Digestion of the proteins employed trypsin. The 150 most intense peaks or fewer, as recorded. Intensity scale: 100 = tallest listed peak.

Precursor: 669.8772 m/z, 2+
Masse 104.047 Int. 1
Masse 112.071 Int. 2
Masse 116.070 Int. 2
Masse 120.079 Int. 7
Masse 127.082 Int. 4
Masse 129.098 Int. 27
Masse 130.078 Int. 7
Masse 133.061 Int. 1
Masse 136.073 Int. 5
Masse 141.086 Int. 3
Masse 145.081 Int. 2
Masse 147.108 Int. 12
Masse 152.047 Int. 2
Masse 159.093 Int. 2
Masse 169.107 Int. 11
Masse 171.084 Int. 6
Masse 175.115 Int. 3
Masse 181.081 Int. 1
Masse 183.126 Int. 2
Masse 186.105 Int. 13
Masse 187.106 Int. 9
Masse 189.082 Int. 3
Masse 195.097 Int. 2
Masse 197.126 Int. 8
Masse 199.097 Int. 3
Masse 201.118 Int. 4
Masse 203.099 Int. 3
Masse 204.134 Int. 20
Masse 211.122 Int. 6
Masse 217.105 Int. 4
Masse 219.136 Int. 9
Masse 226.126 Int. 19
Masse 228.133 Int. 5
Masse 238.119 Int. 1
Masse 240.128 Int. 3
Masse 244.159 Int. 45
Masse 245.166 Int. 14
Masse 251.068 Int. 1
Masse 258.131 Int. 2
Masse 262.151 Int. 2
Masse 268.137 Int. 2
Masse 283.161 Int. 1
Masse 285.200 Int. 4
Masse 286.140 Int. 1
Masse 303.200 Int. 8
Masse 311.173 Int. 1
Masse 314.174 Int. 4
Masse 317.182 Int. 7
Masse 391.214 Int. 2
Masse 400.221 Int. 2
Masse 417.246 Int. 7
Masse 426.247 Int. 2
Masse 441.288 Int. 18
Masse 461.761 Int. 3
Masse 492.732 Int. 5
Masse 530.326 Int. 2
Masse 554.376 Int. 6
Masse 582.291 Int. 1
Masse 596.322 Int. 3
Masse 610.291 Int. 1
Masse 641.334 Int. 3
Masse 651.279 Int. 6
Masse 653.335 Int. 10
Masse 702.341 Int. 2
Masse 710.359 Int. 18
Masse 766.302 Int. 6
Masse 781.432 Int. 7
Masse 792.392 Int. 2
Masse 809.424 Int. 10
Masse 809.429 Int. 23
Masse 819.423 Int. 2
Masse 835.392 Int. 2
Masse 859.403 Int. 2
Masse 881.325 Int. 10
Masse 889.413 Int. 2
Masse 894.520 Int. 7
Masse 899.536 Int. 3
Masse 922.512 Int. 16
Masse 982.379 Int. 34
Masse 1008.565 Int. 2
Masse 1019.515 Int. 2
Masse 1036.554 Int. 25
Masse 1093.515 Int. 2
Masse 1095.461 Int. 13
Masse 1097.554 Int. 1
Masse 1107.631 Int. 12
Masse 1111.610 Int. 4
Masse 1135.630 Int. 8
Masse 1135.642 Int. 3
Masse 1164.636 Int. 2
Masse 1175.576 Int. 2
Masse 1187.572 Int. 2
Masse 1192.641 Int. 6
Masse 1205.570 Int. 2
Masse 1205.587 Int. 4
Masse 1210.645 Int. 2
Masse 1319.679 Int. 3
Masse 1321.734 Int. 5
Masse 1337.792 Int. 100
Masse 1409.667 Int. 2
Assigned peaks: 204.134 -> y2 +GK | 303.200 -> y3 +V | 417.246 -> y4 +N | 530.326 -> y5 +I | 899.536 -> y9 | 1111.610 -> y11 +PD | 596.322 -> b6 | 710.359 -> b7 +N | 809.429 -> b8 +V | 922.512 -> b9 +I | 461.761 -> b9++ | 1036.554 -> b10 +N | 1135.630 -> b11 +V | 1192.641 -> b12 +G | 400.221 -> y4-NH3 | 211.122 -> b2-NH3 | 792.392 -> b8-NH3 | 1019.515 -> b10-NH3 | 781.432 -> a8 | 894.520 -> a9 | 1008.565 -> a10 | 1107.631 -> a11 | 582.291 -> internal PDGVNV
Candidate: ARPDGVNVINVGK
Match confidence: very strong
PTMs: none; Elemental formula: C57H99N19O18; Precursor mass error: -1.3 ppm; Matched intensity: 26%; Bonds covered: 9 of 12; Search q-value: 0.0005; Order not fixed by the main ion series: A1-R2, P3-D4, G5-V6